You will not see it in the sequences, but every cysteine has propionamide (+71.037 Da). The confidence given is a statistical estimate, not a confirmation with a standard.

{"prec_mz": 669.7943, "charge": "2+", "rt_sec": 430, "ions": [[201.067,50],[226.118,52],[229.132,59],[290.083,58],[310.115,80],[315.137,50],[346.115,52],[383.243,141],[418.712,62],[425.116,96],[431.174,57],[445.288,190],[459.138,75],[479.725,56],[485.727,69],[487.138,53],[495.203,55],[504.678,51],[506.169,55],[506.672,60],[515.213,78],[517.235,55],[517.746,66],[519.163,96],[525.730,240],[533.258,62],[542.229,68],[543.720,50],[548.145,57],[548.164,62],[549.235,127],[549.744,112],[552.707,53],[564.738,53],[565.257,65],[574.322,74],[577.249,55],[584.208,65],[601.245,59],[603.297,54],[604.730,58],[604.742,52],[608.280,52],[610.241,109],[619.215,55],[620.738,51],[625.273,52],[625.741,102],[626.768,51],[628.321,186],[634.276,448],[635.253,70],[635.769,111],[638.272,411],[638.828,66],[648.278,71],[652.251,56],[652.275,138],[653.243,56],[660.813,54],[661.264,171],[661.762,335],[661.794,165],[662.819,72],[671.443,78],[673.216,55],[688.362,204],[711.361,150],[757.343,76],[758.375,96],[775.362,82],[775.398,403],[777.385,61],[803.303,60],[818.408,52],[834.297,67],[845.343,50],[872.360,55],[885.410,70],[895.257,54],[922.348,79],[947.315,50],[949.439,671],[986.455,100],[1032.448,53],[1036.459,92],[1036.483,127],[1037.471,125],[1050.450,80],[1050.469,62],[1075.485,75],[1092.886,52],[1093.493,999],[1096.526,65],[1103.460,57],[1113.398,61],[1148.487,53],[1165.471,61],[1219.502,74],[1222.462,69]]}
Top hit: ACGSCSNENALK, very high, 99%
Modifications: only the fixed ones
Chemical formula: C51H87N17O21S2
Bond coverage: 7 of 11
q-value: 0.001
Peak identities:
- y5, 574.322
- y6 +N, 688.362
- y7 +S, 775.398
- y8 +C, 949.439
- y9 +S, 1036.483
- y10 +G, 1093.493
- y11^2 +C, 634.276
- y7-NH3, 758.375
- y10-H2O, 1075.485
- y11-H2O^2, 625.273

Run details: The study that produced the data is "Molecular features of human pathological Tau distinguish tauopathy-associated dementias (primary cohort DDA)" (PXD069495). The sample was sourced from Homo sapiens. The sample: material: cerebral cortex; clinical group: chronic traumatic encephalopathy; extract: sarkosyl-insoluble fraction. The sample was digested using trypsin. Data acquired on timsTOF Pro.